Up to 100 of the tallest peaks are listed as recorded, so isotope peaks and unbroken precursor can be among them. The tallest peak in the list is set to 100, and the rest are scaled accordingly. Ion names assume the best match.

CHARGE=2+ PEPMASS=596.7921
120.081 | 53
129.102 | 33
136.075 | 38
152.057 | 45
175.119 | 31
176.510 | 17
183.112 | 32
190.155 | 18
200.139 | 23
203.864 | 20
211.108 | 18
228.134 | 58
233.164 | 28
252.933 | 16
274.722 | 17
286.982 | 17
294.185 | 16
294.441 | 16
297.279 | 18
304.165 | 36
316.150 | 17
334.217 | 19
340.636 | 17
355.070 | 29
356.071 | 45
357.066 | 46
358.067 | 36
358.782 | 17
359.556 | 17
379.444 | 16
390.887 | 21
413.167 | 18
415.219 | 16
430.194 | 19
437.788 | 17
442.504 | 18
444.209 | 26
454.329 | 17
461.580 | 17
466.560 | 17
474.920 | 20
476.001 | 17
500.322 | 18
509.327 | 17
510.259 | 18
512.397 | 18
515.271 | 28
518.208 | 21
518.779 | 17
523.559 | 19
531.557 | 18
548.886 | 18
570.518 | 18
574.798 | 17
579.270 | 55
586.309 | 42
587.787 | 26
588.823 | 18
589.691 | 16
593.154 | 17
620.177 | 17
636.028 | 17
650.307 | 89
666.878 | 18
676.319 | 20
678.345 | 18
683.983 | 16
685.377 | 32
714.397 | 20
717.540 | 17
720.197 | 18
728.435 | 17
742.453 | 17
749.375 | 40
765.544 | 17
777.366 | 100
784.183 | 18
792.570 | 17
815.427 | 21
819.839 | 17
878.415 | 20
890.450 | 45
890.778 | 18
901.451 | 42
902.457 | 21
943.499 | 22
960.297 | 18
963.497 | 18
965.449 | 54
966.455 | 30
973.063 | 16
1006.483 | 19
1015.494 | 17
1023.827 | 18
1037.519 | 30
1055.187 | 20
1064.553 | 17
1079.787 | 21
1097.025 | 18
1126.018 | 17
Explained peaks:
- 175.12: y1 +R
- 579.27: y4 +AWM(ox)
- 650.31: y5 +A
- 749.38: y6 +V
- 878.42: y7 +E
- 965.45: y8 +S
- 228.13: b2 +LN
- 444.21: b4 +SE
- 515.27: y4-CH4SO
- 586.31: y5-CH4SO
- 685.38: y6-CH4SO
- 901.45: y8-CH4SO
- 1015.49: y9-CH4SO
- 211.11: b2-NH3
- 200.14: a2
- 587.79: precursor-H2O++
- 902.46: y8-CH4SO 13C
- 966.46: y8 13C
Likeliest peptide: LNSEVAAWM(ox)R (firm)
Modifications: oxidation on M9
Calculated monoisotopic mass: 1191.5706 Da
Mass error: -0.8 ppm
Residues the ladder does not order: L1-N2, A7-M9

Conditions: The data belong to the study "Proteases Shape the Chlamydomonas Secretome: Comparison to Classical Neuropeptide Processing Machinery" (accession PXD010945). The origin of the sample is Chlamydomonas reinhardtii. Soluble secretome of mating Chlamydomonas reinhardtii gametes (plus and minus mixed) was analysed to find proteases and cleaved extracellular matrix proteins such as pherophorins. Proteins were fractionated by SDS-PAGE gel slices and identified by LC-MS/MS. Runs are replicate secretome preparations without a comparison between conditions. Conditions of this sample: material: soluble secretome of mating gametes; extract: SDS-PAGE gel slice, tryptic digest. The protease here was trypsin. For these measurements the instrument was Orbitrap Fusion.